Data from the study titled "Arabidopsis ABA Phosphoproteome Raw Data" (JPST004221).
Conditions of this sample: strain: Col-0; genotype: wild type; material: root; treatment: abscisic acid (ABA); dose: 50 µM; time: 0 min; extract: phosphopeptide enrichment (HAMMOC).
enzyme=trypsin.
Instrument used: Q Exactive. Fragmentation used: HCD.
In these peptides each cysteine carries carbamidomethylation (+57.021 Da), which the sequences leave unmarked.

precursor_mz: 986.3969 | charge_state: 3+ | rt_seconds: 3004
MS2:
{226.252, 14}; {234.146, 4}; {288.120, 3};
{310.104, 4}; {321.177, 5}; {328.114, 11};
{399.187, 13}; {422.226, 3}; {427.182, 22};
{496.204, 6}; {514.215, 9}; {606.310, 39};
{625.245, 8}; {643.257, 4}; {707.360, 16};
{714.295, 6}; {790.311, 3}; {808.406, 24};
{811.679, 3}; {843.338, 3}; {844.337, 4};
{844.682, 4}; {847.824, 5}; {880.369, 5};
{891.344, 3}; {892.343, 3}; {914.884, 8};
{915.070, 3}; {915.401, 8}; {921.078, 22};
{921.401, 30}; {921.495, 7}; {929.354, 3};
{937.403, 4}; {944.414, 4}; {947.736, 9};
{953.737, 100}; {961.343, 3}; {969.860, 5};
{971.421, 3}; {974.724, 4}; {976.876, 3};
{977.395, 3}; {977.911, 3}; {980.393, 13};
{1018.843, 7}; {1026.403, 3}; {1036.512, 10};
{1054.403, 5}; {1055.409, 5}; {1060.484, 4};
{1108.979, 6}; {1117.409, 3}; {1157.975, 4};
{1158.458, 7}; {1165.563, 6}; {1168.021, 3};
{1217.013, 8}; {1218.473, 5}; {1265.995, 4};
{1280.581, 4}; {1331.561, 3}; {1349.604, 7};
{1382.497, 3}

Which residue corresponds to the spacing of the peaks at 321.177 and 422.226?
Gap 101.049: threonine (T), residue mass 101.048.

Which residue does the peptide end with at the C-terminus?
K (lysine).

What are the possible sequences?
(-17.03)-QSEVSEAEEKS(+79.97)DKS(+79.97)DEDLTTPSTSSK - 0.99

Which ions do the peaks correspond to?
953.737: p-H3PO4+++
606.310: y6
808.406: y8
427.182: b4
707.360: y7
980.393: p-H2O+++
399.187: a4
328.114: b3
1036.512: y10
514.215: b5
1217.013: y22-H3PO4++
625.245: b6-H2O
1018.843: b17++
1349.604: y13-H3PO4
921.495: y9
1108.979: y20-H3PO4++
496.204: b5-H2O
1165.563: y11
714.295: b7
880.369: y16-H3PO4++
969.860: b17-H3PO4++
321.177: y3
847.824: b15-H3PO4++
1157.975: y20++
310.104: b3-H2O
944.414: y17-H3PO4++
1280.581: y12
1265.995: y22++
643.257: b6
234.146: y2
1026.403: b18-H3PO4++
288.120: int. SEA
1382.497: b12
422.226: y4
843.338: b8
961.343: b16++
1117.409: b19-NH3++
929.354: y16++
790.311: b14-H3PO4++

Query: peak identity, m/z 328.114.
The identity of the m/z 328.114 peak is b3: the first 3 residues (QSE), charge 1+.